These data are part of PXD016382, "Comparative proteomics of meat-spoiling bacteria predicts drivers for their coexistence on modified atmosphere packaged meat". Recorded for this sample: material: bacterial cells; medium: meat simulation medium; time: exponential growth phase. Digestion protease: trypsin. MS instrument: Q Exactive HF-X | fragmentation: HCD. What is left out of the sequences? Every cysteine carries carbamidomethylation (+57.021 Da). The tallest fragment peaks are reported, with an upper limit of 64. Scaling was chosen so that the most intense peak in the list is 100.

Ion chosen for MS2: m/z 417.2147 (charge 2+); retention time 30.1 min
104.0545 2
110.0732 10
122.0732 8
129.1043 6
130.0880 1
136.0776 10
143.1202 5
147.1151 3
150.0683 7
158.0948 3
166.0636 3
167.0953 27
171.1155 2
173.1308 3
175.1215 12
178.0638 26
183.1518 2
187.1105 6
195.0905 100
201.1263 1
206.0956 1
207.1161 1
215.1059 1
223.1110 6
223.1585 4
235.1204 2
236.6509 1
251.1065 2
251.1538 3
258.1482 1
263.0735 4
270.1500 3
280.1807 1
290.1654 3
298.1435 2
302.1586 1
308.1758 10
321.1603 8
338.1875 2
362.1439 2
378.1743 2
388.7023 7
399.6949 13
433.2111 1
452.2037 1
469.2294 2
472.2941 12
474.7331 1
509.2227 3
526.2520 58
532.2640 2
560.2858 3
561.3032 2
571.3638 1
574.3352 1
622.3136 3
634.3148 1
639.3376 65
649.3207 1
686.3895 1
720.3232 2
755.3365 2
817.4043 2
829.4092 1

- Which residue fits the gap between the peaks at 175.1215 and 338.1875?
  Gap: 163.0660 | Match: tyrosine (Y) | Residue mass: 163.0633

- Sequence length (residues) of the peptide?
  Peptide length = 7 residues.

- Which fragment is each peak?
  y1+ +R 175.1215, y2+ +Y 338.1875, y3+ +M 469.2294, y4+ +G 526.2520, y5+ +I 639.3376, y6++ +H 388.7023, b2+ +GH 195.0905, b3+ +I 308.1758, y1-NH3+ 158.0948, y2-NH3+ 321.1603, y3-NH3+ 452.2037, y4-NH3+ 509.2227, y5-NH3+ 622.3136, b3-H2O+ 290.1654, a2+ 167.0953, a3+ 280.1807, internal IG-CO 143.1202, internal IG 171.1155, internal HI-CO 223.1585, internal HI 251.1538, internal IGM 302.1586, M immonium 104.0545, H immonium 110.0732, Y immonium 136.0776

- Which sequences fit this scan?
  GHIGMYR, 0.99